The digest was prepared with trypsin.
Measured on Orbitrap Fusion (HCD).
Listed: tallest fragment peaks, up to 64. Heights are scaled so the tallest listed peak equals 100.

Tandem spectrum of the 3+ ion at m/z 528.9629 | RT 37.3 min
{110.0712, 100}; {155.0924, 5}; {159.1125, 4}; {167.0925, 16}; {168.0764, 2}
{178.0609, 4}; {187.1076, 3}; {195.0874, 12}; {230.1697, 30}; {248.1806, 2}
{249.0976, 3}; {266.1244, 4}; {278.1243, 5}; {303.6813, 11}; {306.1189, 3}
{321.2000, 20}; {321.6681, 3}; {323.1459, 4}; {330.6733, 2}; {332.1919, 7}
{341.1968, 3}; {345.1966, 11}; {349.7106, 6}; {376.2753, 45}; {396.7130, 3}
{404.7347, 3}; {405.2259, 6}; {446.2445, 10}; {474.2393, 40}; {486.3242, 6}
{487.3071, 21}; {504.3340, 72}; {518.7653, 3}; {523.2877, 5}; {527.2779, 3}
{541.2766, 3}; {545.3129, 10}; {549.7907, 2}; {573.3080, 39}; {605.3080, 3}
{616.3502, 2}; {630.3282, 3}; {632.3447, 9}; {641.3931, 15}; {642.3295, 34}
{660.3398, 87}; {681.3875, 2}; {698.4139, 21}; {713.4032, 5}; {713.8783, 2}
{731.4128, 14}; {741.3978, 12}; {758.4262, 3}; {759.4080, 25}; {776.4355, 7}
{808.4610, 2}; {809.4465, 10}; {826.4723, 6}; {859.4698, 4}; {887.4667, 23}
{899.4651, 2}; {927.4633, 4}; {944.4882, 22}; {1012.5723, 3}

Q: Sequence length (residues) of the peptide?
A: 10 residues long.

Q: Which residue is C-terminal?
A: K (lysine).

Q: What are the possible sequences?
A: [TMT6plex]-DEVSVQGHQK[TMT6plex]
Probability correct: 0.99
Also possible: nothing close

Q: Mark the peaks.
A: 110.0712 immonium H; 159.1125 int VS-CO; 167.0925 int GH-CO; 187.1076 int VS; 195.0874 int GH; 230.1697 intact tag; 266.1244 int HQ; 321.2000 y3++; 323.1459 int QGH; 341.1968 y4-NH3++; 345.1966 b1; 349.7106 y4++; 376.2753 y1; 405.2259 y5-NH3++; 446.2445 a2; 474.2393 b2; 486.3242 y2-H2O; 487.3071 y2-NH3; 504.3340 y2; 523.2877 prec-NH3+++; 541.2766 b8++; 545.3129 a3; 573.3080 b3; 605.3080 b9++; 632.3447 a4; 641.3931 y3; 642.3295 b4-H2O; 660.3398 b4; 681.3875 y4-NH3; 698.4139 y4; 731.4128 a5; 741.3978 b5-H2O; 759.4080 b5; 809.4465 y5-NH3; 826.4723 y5; 859.4698 a6; 887.4667 b6; 927.4633 b7-NH3; 944.4882 b7; 1012.5723 y7

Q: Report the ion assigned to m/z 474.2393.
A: m/z 474.2393 = b2; the first 2 residues (DE), charge 1+.

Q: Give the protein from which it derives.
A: Karst, isoform E (kst, A8JNJ6), residues 3177 to 3186.